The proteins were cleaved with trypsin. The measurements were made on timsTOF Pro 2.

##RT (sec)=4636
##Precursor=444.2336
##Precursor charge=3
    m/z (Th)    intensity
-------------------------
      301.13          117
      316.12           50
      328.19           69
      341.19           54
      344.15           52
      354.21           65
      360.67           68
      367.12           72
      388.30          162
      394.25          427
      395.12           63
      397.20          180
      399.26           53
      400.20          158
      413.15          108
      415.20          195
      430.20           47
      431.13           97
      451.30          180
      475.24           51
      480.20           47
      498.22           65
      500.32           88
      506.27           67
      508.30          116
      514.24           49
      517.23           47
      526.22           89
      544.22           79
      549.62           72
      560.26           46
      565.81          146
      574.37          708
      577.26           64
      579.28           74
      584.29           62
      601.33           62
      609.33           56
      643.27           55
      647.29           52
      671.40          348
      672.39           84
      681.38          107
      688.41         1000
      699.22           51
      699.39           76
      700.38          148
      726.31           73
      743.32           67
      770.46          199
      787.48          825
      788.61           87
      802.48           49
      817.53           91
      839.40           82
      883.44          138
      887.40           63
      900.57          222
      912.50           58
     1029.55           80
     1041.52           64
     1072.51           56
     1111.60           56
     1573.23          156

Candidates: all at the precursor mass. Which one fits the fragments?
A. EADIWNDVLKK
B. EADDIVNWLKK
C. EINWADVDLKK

Answer B: EADDIVNWLKK.

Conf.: 0.99
Fragment matches:
m/z 301.13: internal NW
m/z 328.19: internal DIV
m/z 344.15: internal DDI
m/z 388.30: y(3)
m/z 394.25: y(6)^2+
m/z 400.20: internal VNW
m/z 431.13: b(4)
m/z 508.30: y(8)^2+
m/z 526.22: b(5)-18
m/z 544.22: b(5)
m/z 565.81: y(9)^2+
m/z 574.37: y(4)
m/z 584.29: b(10)-17^2+
m/z 601.33: y(10)^2+
m/z 688.41: y(5)
m/z 770.46: y(6)-17
m/z 787.48: y(6)
m/z 900.57: y(7)